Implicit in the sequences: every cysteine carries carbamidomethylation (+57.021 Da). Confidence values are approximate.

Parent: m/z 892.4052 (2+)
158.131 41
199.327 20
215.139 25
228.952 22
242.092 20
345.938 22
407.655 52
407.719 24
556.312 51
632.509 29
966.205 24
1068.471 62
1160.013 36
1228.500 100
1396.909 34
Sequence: CHACLNQALCPAAQGL, 60% / something else, 40%
Observed mass: 1782.796 Da
Peaks accounted for: 1228.500 b10 | 1068.471 b9 | 556.312 y6

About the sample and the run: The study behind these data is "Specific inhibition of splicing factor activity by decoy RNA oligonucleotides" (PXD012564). The specimen is from Homo sapiens. Conditions of this sample: strain: HEK293; material: nuclear extract; extract: biotinylated RNA oligonucleotide pull-down. Digested with trypsin. Analysis was carried out on Q Exactive. Note that fragments of known charge are reported as if singly charged.